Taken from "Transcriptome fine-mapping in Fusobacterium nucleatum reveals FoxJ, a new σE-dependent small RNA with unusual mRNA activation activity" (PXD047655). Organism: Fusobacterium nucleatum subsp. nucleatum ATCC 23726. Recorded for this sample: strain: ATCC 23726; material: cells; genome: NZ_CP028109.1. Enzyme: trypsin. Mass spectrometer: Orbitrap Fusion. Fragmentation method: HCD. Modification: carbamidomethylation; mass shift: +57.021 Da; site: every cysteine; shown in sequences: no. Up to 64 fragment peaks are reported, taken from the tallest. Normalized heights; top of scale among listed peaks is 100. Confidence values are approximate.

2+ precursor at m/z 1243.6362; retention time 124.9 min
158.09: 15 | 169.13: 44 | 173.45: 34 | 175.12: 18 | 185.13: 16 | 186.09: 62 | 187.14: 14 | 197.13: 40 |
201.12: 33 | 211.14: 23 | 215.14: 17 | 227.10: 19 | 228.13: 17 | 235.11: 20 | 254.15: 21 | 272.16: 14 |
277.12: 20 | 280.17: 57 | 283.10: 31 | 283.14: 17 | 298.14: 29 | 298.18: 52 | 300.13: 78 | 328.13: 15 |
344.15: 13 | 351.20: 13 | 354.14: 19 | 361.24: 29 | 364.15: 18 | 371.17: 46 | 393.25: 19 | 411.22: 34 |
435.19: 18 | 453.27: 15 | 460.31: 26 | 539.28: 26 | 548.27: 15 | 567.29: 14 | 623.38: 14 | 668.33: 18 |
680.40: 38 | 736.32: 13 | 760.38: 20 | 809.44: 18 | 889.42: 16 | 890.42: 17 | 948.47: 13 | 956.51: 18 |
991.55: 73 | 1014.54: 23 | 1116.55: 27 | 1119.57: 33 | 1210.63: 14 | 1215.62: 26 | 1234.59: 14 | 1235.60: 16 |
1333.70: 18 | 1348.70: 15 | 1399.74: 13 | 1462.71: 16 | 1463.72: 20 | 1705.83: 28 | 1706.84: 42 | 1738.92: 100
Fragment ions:
mz,ion
361.24,y3
460.31,y4
623.38,y5
680.40,y6
809.44,y7
956.51,y8
1119.57,y9
1234.59,y10
1462.71,y12
1705.83,y15
186.09,b2
300.13,b3
371.17,b4
567.29,b6
668.33,b7
283.10,b3-NH3
354.14,b4-NH3
158.09,a2
254.15,internal TIG-H2O
272.16,internal TIG
280.17,internal PVT-H2O
283.14,internal NAP
298.18,internal PVT
344.15,internal DLD
1235.60,y10 isotope
1463.72,y12 isotope
1706.84,y15 isotope
Candidates:
- ANNAPVTIGSVDLDYFEGYVTLK, probability 90%
Modified residues: none; Theoretical neutral mass: 2485.2377 Da; Intensity explained: 46%; Protein match: TIGR03545 family protein (HMPREF0397_0789, D5RC54); Neutral mass: 2485.258 Da; Order not fixed by the main ion series: A1-N2, P5-V6, G9-V11, D12-L13, T21-K23